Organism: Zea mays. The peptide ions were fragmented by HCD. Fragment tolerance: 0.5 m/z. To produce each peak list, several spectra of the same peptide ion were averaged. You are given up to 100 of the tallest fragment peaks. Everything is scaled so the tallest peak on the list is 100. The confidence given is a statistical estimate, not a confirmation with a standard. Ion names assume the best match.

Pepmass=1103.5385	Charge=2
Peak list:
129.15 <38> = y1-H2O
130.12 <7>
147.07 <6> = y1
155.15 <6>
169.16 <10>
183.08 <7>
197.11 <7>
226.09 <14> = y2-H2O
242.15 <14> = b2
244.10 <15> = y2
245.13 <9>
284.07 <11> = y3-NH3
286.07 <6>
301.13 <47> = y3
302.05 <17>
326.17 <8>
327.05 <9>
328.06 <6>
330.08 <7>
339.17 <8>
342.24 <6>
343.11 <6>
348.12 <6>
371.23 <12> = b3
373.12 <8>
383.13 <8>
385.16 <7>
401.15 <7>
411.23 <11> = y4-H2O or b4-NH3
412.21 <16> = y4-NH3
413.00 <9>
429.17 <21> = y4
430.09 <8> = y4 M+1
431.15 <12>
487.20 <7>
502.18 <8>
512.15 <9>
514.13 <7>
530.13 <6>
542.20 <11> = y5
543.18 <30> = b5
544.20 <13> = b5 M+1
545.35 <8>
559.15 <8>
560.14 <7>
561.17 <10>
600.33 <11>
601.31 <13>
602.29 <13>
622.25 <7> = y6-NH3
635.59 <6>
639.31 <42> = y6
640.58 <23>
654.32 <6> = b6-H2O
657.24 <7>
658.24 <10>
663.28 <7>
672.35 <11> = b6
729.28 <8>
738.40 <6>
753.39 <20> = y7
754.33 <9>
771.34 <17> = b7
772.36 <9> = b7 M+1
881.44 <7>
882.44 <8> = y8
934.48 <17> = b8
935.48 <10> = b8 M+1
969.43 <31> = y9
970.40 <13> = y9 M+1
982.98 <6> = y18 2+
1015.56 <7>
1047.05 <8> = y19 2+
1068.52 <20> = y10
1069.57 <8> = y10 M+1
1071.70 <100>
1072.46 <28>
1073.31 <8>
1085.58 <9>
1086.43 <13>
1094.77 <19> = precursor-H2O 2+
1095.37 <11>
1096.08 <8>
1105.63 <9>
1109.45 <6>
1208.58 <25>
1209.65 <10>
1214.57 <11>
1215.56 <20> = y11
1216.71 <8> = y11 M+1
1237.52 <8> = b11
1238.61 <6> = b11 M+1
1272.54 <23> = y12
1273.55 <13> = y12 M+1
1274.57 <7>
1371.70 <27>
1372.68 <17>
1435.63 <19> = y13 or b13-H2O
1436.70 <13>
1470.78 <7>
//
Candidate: LKEGDEVYGM[Oxidation]VSENPLQGPK
P(correct): 0.99
PTMs: oxidation on M10; Chemical formula: C95H152N24O34S; Explained intensity: 47%; Order not shown by the fragments: G4-D5